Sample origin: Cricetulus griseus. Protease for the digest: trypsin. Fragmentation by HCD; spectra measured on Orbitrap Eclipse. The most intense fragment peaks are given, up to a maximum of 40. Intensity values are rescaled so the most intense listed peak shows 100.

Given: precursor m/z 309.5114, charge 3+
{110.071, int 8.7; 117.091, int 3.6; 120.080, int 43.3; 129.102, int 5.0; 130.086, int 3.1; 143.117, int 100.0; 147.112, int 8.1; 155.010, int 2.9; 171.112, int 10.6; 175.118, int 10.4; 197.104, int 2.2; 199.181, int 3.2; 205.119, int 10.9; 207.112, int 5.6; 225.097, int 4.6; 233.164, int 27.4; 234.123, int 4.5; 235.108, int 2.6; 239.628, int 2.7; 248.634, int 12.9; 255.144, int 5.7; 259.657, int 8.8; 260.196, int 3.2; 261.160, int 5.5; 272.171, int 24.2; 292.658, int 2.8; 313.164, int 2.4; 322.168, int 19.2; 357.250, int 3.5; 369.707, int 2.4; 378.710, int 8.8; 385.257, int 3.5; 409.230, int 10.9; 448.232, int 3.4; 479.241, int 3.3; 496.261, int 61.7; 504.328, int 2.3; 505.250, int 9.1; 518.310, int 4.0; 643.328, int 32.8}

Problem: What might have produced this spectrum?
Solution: GILFSHPR [99%]

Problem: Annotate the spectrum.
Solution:
* 110.071 = imm. H
* 120.080 = imm. F
* 143.117 = a2
* 171.112 = b2
* 175.118 = y1
* 197.104 = int. SH-CO
* 205.119 = y3^2
* 207.112 = int. FS-CO
* 225.097 = int. SH
* 233.164 = int. LF-CO
* 235.108 = int. FS
* 239.628 = y4-H2O^2
* 248.634 = y4^2
* 255.144 = y2-NH3
* 261.160 = int. LF
* 272.171 = y2
* 313.164 = y5-H2O^2
* 322.168 = y5^2
* 369.707 = y6-H2O^2
* 378.710 = y6^2
* 409.230 = y3
* 496.261 = y4
* 643.328 = y5

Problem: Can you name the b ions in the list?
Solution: b2.

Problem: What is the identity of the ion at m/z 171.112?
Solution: The peak at m/z 171.112 is assigned to b2, which represents the first 2 residues (GI), charge 1+.

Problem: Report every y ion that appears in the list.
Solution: y1, y2, y3, y4, y5 and y6.

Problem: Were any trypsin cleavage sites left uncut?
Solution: Missed cleavages: none.